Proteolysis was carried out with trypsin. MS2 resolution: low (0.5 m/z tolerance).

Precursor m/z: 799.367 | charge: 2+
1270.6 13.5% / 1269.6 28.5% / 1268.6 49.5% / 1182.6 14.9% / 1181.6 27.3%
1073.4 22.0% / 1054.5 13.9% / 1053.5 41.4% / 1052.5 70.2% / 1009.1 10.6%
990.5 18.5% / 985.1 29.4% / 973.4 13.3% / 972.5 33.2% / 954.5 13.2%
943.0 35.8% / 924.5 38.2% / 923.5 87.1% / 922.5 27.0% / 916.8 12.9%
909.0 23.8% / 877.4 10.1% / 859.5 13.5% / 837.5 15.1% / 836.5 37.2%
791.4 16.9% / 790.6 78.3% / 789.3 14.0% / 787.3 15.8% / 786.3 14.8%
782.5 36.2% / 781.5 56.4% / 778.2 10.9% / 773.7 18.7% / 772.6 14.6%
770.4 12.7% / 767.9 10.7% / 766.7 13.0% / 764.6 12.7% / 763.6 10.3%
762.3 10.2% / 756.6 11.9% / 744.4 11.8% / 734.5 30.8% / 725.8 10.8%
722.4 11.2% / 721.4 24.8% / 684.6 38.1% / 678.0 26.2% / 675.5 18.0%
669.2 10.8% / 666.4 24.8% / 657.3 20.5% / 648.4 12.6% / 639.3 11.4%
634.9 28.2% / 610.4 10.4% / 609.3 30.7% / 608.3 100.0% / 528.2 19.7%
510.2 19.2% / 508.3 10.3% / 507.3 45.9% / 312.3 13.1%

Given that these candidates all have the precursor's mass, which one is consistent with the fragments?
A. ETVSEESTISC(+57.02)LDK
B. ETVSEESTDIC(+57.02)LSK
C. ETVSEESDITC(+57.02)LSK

C = ETVSEESDITC(+57.02)LSK.

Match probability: 0.99
Interpreted peaks:
ion	m/z
y5	608.3
y8	923.5
precursor-H2O++	790.6
y9	1052.5
y11	1268.6
y4	507.3
y9 M+1	1053.5
y8 M+1	924.5
y12++	684.6
y7	836.5
b9-H2O	972.5
y5 M+1	609.3
y11 M+1	1269.6
y11++	634.9
y10	1181.6
y6	721.4
b6-H2O	657.3
b5-H2O	528.2
b9	990.5
y7 M+1	837.5
y10 M+1	1182.6
b9-H2O M+1	973.4
b3-H2O	312.3
b7-H2O	744.4
y6 M+1	722.4
y4 M+1	508.3
b7	762.3
b8	877.4